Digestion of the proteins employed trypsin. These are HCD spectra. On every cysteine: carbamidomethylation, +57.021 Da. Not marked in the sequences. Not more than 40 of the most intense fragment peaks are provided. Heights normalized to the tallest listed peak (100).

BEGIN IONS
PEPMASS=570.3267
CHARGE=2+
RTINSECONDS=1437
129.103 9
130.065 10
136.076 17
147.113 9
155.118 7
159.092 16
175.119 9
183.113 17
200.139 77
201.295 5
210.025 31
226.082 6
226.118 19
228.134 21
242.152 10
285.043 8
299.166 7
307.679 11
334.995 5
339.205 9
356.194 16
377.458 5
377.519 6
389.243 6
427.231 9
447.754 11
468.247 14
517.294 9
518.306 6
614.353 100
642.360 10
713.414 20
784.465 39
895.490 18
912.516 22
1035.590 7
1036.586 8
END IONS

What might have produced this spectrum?
#1 NLQAVPQIEK - 0.99

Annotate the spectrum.
129.10 [y(1)-18] | 147.11 [y(1)] | 200.14 [a(2)] | 226.12 [internal PQ] | 228.13 [b(2)] | 242.15 [internal LQ] | 299.17 [y(5)-17(2+)] | 307.68 [y(5)(2+)] | 339.21 [internal PQI] | 356.19 [b(3)] | 389.24 [y(3)] | 427.23 [b(4)] | 447.75 [y(8)-18(2+)] | 468.25 [internal PQIE] | 517.29 [y(4)] | 614.35 [y(5)] | 713.41 [y(6)] | 784.47 [y(7)] | 895.49 [y(8)-17] | 912.52 [y(8)]

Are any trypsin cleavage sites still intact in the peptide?
No missed sites.

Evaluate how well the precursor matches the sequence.
A theoretical m/z of 570.3246 puts the error at +3.7 ppm.

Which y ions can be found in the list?
y1, y3, y4, y5, y6, y7 and y8.

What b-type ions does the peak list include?
b2, b3 and b4.